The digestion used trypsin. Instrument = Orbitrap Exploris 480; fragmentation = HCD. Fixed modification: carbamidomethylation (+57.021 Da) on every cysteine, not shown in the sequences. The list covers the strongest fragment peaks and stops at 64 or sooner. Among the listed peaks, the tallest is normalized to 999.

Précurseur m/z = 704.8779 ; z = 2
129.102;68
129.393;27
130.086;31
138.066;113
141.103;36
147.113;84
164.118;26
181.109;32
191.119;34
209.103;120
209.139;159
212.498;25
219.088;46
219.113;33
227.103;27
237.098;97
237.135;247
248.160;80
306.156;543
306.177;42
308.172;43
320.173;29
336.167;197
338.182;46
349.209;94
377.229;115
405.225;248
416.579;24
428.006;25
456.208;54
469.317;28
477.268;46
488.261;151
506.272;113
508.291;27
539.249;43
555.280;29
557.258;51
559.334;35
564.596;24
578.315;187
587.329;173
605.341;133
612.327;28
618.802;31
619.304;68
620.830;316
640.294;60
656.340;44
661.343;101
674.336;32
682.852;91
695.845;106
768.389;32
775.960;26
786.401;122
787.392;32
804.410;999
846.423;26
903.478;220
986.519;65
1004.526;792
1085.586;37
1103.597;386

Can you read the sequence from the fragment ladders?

With m/z 704.8779 and charge 2+, the precursor has a neutral mass of 1407.741 Da.

From a start of water plus a proton (19.018), the y ions read from the C-terminal end:
y1 147.113: +128.095 = K
y2 248.160: +101.047 = T
y3 349.209: +101.049 = T
y4 477.268: +128.059 = Q
y5 578.315: +101.047 = T
y7 804.410: +226.095 = possibly E + P (order not shown)
y8 903.478: +99.068 = V
y9 1004.526: +101.048 = T
y10 1103.597: +99.071 = V
From the final y ion to the whole peptide (MH+): 305.15 = an unread stretch

b series, N-terminal residue first, counted from a proton (1.007):
b? 306.156: +305.149 = an unread stretch
b? 405.225: +99.069 = V
b? 506.272: +101.047 = T
b? 605.341: +99.069 = V

Result: <gap 305.149>VTV<gap 226.095>TQTTK, incomplete where a mass is shown.

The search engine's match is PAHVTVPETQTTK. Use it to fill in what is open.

PAH accounts for the 305.149 gap (calc. 305.149).
PE accounts for the 226.095 gap (calc. 226.095).
Peptide mass: 1407.736 Da (calculated).

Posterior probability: 0.99
Peak assignments:
804.41	y7
1004.53	y9
306.16	b3
1103.60	y10
620.83	y11²⁺
405.23	b4
237.14	int HV
903.48	y8
578.32	y5
587.33	b6-H2O
209.14	int HV-CO
488.26	b5-H2O
605.34	b6
786.40	y7-H2O
209.10	int AH
377.23	a4
506.27	b5
349.21	y3
147.11	y1
248.16	y2
129.10	y1-H2O
986.52	y9-H2O
456.21	int PETQ
557.26	int PETQT
477.27	y4
338.18	int HVT
308.17	int AHV
1085.59	y10-H2O
141.10	a2
181.11	int AH-CO
130.09	y1-NH3
320.17	int HVT-H2O
227.10	int PE